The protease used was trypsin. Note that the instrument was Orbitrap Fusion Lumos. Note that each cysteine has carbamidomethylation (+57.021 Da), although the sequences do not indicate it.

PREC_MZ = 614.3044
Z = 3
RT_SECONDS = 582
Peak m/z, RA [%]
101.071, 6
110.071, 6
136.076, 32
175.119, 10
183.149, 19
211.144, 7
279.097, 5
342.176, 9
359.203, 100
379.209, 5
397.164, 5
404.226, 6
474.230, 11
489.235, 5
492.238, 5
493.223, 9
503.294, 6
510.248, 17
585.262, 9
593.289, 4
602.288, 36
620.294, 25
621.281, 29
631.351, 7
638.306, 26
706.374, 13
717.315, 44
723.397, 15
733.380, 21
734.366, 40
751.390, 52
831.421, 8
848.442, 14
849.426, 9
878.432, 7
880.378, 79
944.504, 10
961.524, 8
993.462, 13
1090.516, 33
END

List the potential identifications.
QLMHQLPIYDQDPSR
P(correct): 99%
Other contenders: none

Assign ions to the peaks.
101.071 a1; 110.071 imm. H; 136.076 imm. Y; 175.119 y1; 183.149 internal-LP-28; 211.144 internal-LP; 279.097 internal-YD; 342.176 y3-17; 359.203 y3; 379.209 internal-HQL; 397.164 internal-MHQ; 474.230 y4; 489.235 internal-PIYD; 492.238 b4-18; 493.223 b4-17; 510.248 b4; 585.262 y5-17; 602.288 y5; 620.294 b5-18; 621.281 b5-17; 638.306 b5; 717.315 y6; 723.397 a6; 733.380 b6-18; 734.366 b6-17; 751.390 b6; 831.421 b7-17; 848.442 b7; 880.378 y7; 944.504 b8-17; 961.524 b8; 993.462 y8; 1090.516 y9

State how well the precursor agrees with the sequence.
Theoretical m/z 614.3052; mass error -1.3 ppm.

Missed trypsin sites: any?
None were missed.